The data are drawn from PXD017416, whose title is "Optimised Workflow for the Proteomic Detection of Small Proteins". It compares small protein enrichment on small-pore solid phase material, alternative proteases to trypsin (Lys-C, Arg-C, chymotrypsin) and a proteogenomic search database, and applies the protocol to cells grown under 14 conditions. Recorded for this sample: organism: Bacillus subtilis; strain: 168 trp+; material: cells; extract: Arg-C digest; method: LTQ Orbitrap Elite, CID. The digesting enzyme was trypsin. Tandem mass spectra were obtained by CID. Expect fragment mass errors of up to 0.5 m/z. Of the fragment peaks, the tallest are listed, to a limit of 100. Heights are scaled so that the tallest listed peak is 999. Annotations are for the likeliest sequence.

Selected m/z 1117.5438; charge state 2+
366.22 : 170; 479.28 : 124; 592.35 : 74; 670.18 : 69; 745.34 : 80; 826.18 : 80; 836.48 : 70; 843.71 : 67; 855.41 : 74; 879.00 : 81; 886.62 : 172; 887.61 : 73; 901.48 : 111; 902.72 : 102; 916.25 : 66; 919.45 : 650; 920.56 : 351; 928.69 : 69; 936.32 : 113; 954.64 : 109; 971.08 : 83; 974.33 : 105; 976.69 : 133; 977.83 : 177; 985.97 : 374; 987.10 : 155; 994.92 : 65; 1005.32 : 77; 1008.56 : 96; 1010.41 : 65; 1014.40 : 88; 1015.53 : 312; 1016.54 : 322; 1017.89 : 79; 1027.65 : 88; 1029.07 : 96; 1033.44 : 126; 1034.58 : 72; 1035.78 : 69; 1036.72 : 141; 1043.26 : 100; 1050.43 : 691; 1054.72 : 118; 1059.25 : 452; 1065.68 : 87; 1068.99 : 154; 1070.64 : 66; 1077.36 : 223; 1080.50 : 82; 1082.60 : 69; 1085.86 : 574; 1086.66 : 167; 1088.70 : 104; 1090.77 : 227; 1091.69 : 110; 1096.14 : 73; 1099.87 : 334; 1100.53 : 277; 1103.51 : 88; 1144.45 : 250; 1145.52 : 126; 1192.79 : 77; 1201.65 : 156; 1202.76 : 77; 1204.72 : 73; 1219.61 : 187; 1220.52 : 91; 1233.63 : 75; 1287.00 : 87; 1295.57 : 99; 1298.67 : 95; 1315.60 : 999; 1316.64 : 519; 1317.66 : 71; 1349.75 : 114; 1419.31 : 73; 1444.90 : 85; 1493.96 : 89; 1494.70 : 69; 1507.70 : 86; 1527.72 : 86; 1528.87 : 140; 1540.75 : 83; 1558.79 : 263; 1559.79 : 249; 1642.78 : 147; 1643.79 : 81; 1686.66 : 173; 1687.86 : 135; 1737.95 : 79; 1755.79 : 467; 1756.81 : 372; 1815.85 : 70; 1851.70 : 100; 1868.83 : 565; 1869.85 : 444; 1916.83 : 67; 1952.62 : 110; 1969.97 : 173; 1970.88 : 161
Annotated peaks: 366.22 y3, 479.28 y4, 592.35 y5, 919.45 y8, 1033.44 y9, 1219.61 y11, 1558.79 y14, 1686.66 y15, 886.62 b8, 1015.53 b9, 1144.45 b10, 1201.65 b11, 1315.60 b12, 1527.72 b14, 1642.78 b15, 1755.79 b16, 1868.83 b17, 1969.97 b18, 1016.54 y9-NH3, 1540.75 y14-H2O, 1298.67 b12-NH3, 1737.95 b16-H2O, 745.34 a7, 901.48 y16++ or y8-H2O, 1059.25 b19++ or y19-H2O++, 887.61 b8 iso1, 920.56 y8 iso1, 1034.58 y9 iso1, 1145.52 b10 iso1, 1202.76 b11 iso1, 1220.52 y11 iso1, 1316.64 b12 iso1, 1559.79 y14 iso1, 1643.79 b15 iso1, 1687.86 y15 iso1, 1756.81 b16 iso1, 1869.85 b17 iso1, 1970.88 b18 iso1
Call: VYGIDKPLEEGNPDDILTM[+15.9949]V, probability 0.99
Modifications: oxidation on M19
Molecular formula: C98H156N22O35S
Theoretical neutral mass: 2233.0824 Da
Error: -4.2 ppm
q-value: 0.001
Measured neutral mass: 2233.073 Da
Termini: one end was not made by the enzyme